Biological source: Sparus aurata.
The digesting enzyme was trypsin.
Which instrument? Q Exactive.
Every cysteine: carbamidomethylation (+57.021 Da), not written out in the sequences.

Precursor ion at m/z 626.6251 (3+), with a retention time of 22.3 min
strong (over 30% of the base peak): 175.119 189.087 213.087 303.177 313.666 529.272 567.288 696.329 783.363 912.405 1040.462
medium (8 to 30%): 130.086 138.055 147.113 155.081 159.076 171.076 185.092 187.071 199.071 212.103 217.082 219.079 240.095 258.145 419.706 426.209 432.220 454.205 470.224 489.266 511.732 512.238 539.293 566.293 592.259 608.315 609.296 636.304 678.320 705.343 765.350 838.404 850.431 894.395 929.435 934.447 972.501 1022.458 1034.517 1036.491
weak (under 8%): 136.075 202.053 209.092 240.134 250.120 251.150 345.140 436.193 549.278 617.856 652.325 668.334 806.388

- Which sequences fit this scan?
  AGSTHLESEQPDPPEQR [0.99]

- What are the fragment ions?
  175.119 y1, 303.177 y2, 432.220 y3, 529.272 y4, 313.666 y5 2+, 838.404 y7, 419.706 y7 2+, 454.205 b5, 567.288 b6, 696.329 b7, 783.363 b8, 912.405 b9, 1040.462 b10, 608.315 y5-H2O, 609.296 y5-NH3, 436.193 b5-H2O, 549.278 b6-H2O, 678.320 b7-H2O, 765.350 b8-H2O, 894.395 b9-H2O, 1022.458 b10-H2O, 511.732 b10-H2O 2+, 426.209 a5, 539.293 a6, 668.334 a7, 171.076 internal ST-H2O, 185.092 internal PD-CO, 189.087 internal ST, 199.071 internal ES-H2O, 213.087 internal PD, 217.082 internal ES, 251.150 internal HL, 345.140 internal SEQ, 512.238 b10-H2O 2+ isotope

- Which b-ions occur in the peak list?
  b5, b6, b7, b8, b9 and b10.

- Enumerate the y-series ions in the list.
  y1, y2, y3, y4, y5 and y7.